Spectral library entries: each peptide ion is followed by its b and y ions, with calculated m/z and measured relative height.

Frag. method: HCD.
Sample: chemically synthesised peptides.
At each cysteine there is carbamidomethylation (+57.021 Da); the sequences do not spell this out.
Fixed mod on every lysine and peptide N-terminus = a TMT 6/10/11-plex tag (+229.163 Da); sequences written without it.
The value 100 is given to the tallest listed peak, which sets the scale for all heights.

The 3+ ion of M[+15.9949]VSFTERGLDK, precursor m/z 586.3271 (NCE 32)
302.697 4 y3++
376.276 100 y1
377.206 13 b1
409.258 53 y5++
473.780 15 y6++
476.274 8 b2
491.303 50 y2
524.303 3 y7++
548.787 26 b7++
563.306 11 b3
597.838 17 y8++
604.387 15 y3
633.839 12 b9++
641.354 22 y9++
661.408 77 y4
690.888 52 y10++
691.353 72 b10++
710.374 12 b4
811.422 8 b5
1381.698 5 b10

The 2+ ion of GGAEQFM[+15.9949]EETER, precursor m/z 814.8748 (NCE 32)
175.119 100 y1
287.192 20 b1
304.162 10 y2
344.213 10 b2
405.209 50 y3
415.250 20 b3
534.252 50 y4
544.293 60 b4
663.294 20 y5
672.351 60 b5
819.420 60 b6
966.455 10 b7
1095.498 20 b8
1224.540 20 b9
1454.631 20 b11

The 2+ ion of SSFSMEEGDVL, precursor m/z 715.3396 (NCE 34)
231.170 16 y2
317.202 3 b1
404.234 5 b2
551.303 19 b3
638.335 50 b4
769.375 62 b5
898.418 70 b6
1027.460 15 b7
1084.482 5 b8
1199.509 100 b9

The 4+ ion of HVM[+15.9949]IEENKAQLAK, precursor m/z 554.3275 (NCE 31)
307.170 100 b3++
363.712 29 b4++
367.229 43 b1
376.276 57 y1
428.233 43 b5++
447.313 86 y2
466.298 29 b2
485.939 57 b8+++
492.755 14 b6++
509.618 29 b9+++
552.304 29 b10+++
558.879 14 y6++
560.397 57 y3
613.333 43 b3
615.900 43 y7++
680.422 57 y8++
744.943 43 y9++
759.493 14 y5
763.924 14 b9++
801.485 29 y10++

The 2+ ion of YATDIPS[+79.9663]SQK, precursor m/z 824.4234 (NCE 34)
376.276 17 y1
393.234 20 b1
464.271 13 b2
504.334 4 y2
565.318 8 b3
591.366 14 y3
680.345 100 b4
793.429 39 b5

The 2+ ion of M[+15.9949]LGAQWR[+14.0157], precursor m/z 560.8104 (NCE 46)
189.135 100 y1
375.214 7 y2
377.206 8 b1
490.290 2 b2
503.272 5 y3
547.311 6 b3
574.310 12 y4
618.348 5 b4
631.331 35 y5
744.415 20 y6